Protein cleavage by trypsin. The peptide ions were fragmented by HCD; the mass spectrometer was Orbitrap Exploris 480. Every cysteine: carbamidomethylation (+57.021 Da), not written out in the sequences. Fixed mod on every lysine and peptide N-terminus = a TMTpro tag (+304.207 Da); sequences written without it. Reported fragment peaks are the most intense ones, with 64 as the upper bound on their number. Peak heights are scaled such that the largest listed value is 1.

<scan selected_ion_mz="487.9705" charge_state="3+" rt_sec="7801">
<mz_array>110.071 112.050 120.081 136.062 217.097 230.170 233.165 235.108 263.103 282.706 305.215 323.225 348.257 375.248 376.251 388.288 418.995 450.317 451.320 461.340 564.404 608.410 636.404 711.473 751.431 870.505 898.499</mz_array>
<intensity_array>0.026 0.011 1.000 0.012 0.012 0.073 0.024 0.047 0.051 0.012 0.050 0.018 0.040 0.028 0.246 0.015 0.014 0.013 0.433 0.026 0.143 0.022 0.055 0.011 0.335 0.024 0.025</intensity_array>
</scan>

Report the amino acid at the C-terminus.
The residue is lysine (K).

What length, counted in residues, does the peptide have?
7 residues in total.

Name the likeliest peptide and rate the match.
ALFDFLK
Probability correct: 95%

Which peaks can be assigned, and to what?
120.081 is Imm-F, 235.108 is int(FD-CO), 263.103 is int(FD), 282.706 is y2++, 305.215 is tag ion, 348.257 is a1, 376.251 is b1, 451.320 is y1, 461.340 is a2, 564.404 is y2, 608.410 is a3, 636.404 is b3, 711.473 is y3, 751.431 is b4, 870.505 is a5, 898.499 is b5

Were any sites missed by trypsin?
Zero.

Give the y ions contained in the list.
y1, y2 and y3.

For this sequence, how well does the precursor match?
+0.6 ppm, based on a calculated m/z of 487.9702.